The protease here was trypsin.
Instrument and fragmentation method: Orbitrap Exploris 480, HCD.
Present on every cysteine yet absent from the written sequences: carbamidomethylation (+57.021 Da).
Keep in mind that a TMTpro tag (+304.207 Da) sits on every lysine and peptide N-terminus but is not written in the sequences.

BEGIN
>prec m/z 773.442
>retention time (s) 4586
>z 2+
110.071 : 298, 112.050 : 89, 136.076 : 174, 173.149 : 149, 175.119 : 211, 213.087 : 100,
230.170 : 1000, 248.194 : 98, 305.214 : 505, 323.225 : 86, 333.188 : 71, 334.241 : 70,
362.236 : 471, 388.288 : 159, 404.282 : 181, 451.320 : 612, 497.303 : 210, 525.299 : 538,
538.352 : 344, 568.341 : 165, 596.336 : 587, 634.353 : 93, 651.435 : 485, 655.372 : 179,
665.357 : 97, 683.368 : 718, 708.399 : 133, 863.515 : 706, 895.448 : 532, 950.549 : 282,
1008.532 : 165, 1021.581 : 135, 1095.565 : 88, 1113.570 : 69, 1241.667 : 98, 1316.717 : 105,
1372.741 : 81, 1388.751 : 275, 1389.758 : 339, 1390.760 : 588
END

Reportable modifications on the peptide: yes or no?
No.

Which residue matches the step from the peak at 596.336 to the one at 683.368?
The residue matching the gap of 87.032 is serine (S), residue mass 87.032.

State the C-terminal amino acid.
K = lysine.

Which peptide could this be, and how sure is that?
GYASPDLSK
Confidence: almost certain

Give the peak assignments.
136.076  immonium Y
213.087  internal PD
305.214  whole tag
334.241  a_1
362.236  b_1
451.320  y_1
497.303  a_2
525.299  b_2
538.352  y_2
568.341  a_3
596.336  b_3
651.435  y_3
655.372  a_4
665.357  b_4-H2O
683.368  b_4
863.515  y_5
895.448  b_6
950.549  y_6
1008.532  b_7
1021.581  y_7
1095.565  b_8

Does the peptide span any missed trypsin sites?
No missed cleavages.

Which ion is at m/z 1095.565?
m/z 1095.565 is labelled b_8, which refers to the first 8 residues (GYASPDLS), charge 1+.

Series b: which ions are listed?
b1, b2, b3, b4, b6, b7 and b8.